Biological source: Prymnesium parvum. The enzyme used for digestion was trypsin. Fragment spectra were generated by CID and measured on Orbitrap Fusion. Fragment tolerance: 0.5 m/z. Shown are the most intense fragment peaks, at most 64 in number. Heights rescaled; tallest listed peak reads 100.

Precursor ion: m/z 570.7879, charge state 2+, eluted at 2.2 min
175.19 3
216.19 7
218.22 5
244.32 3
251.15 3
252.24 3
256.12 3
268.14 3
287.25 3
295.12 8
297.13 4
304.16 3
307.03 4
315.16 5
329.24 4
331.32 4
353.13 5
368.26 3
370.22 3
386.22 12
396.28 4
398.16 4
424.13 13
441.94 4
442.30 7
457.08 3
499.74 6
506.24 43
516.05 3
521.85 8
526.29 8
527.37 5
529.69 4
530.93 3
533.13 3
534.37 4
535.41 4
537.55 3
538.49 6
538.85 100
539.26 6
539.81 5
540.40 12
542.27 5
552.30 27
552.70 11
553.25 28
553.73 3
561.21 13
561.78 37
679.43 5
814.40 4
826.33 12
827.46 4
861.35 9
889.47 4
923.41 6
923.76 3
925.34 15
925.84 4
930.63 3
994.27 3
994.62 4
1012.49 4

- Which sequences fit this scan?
  SKVM(ox)M(ox)SNIAK
Reliability: 0.99

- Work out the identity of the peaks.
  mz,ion
216.19,b2
218.22,y2
287.25,a3
297.13,b3-H2O
315.16,b3
561.78,p-H2O^2
826.33,y7
827.46,y7 13C
923.41,b8
925.34,y8
994.62,b9

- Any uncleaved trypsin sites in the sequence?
  Yes, 1; the enzyme did not cut after K2.

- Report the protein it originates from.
  Uncharacterized protein (AB1Y20_018840, A0AB34JQK4), residues 121 to 130.